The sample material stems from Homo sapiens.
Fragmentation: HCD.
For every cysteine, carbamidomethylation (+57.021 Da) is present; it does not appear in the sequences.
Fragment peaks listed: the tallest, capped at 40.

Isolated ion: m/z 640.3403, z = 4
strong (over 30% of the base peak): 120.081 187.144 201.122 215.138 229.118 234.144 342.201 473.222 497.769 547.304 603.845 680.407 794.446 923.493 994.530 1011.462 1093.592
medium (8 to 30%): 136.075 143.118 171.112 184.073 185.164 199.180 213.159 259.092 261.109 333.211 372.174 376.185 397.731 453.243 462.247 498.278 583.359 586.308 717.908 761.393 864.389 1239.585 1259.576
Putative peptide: TLEEIYDFLDLLVAENPHLVSK
Certainty: 99%
Competing matches: none close
Elemental formula: C118H184N26O37
Calculated mass: 2557.3316 Da
Error: +0.2 ppm
Cleavages seen: 16 of 21
Protein's organism: Homo sapiens
Precursor neutral mass: 2557.332 Da
Residues whose order the peaks leave open: T1-L2, Y6-D7, H18-L19, S21-K22
Ions assigned:
- 120.081: immonium F
- 136.075: immonium Y
- 143.118: internal-VA-CO
- 171.112: internal-VA
- 185.164: internal-LV-CO
- 187.144: a2
- 201.122: internal-LD-CO
- 213.159: internal-LV
- 215.138: b2
- 229.118: internal-LD
- 234.144: y2
- 259.092: internal-EE
- 333.211: y3
- 342.201: internal-LDL
- 372.174: internal-LEE
- 376.185: internal-DFL
- 397.731: y7^2+
- 453.243: y8-H2O^2+
- 462.247: y8^2+
- 473.222: b4
- 497.769: y9^2+
- 547.304: y10^2+
- 583.359: y5
- 586.308: b5
- 603.845: y11^2+
- 680.407: y6
- 717.908: y13^2+
- 794.446: y7
- 864.389: b7
- 923.493: y8
- 994.530: y9
- 1011.462: b8
- 1093.592: y10
- 1239.585: b10